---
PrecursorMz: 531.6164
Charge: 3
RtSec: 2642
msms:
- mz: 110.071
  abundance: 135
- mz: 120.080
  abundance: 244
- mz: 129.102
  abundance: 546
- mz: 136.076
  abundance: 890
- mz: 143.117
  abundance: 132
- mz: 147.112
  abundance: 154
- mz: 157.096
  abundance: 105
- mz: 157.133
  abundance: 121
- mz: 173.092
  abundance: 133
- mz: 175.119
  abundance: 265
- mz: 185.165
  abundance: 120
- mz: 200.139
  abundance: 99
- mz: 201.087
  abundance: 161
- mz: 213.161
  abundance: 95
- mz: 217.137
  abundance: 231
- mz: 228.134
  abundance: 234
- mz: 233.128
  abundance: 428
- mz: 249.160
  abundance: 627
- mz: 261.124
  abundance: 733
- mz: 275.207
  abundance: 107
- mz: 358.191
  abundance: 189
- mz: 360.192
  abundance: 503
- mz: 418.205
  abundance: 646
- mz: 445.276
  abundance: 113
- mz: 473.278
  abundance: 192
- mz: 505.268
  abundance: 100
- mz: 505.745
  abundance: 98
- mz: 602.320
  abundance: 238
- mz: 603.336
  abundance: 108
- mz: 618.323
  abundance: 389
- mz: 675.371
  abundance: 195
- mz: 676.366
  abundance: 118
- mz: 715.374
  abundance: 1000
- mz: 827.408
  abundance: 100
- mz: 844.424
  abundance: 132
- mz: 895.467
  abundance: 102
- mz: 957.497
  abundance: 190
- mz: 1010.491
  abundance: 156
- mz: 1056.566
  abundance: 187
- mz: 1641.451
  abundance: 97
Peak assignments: y(1) = 175.119 | y(4) = 418.205 | y(6) = 618.323 | y(7) = 715.374 | y(7)^2 = 358.191 | y(8) = 844.424 | y(9) = 957.497 | y(10) = 1056.566 | a(2) = 249.160 | int. VI-CO = 185.165 | int. VI = 213.161 | int. PY-CO = 233.128 | int. PY = 261.124 | int. PYV = 360.192 | int. IPYV = 473.278 | int. YVIE = 505.268 | int. PYVIE = 602.320 | imm(Y) = 136.076
Best match: YIPYVIEPSLGADR
ID confidence: very high, 98%
Monoisotopic mass: 1591.8246 Da; Cleavages seen: 7 of 13; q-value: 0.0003; Neutral mass: 1591.827 Da

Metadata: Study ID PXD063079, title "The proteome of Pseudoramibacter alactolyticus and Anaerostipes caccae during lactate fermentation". Species in the dataset: Anaerostipes caccae and Pseudoramibacter alactolyticus. Conditions of this sample: material: cells; time: mid-exponential phase. For digestion, trypsin was used. Mass spectrometer Q Exactive, fragmentation HCD.